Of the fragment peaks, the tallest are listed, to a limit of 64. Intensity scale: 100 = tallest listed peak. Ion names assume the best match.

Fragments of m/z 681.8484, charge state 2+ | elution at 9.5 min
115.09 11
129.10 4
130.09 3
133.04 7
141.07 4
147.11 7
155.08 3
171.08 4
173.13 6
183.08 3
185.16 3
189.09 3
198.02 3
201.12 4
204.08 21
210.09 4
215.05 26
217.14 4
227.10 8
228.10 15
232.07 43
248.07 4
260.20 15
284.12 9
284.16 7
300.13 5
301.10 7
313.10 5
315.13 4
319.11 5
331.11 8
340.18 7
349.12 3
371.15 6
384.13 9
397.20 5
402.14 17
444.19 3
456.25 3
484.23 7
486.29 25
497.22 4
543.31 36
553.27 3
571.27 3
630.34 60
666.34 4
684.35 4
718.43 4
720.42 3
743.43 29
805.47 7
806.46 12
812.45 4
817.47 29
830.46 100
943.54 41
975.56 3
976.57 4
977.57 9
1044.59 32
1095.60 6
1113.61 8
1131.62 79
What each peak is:
y(1) +K	147.11
y(2) +L	260.20
y(4) +PE	486.29
y(5) +G	543.31
y(6) +S	630.34
y(7) +L	743.43
y(8) +S	830.46
y(9) +L	943.54
y(10) +T	1044.59
y(11) +S	1131.62
b(2) +AC[Carbamidomethyl]	232.07
b(3) +S	319.11
y(1)-H2O	129.10
y(1)-NH3	130.09
y(8)-H2O	812.45
y(11)-H2O	1113.61
b(3)-H2O	301.10
b(4)-H2O	402.14
a(2)	204.08
internal GP	155.08
internal ST-H2O	171.08
internal LS-CO	173.13
internal ST	189.09
internal LS	201.12
internal PE	227.10
internal C[Carbamidomethyl]S	248.07
internal GPE	284.12
internal C[Carbamidomethyl]ST-H2O	331.11
internal PEL	340.18
internal C[Carbamidomethyl]ST	349.12
internal GPEL	397.20
Imm-C(cam)	133.04
Interpretation: AC[Carbamidomethyl]STLSLSGPELK
Probability correct: 99%
Modifications: carbamidomethylation on C2 | Elemental formula: C57H99N15O21S | Precursor error: -2.8 ppm | Bonds covered: 10 of 12

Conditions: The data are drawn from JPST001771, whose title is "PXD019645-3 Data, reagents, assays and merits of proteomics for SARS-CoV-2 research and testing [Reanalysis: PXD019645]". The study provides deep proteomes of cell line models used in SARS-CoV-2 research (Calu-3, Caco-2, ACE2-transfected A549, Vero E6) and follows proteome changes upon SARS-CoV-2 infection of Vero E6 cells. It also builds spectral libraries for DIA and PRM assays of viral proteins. Experimental condition: material: cells. Enzyme used for proteolysis: trypsin. Which instrument? Orbitrap Fusion Lumos.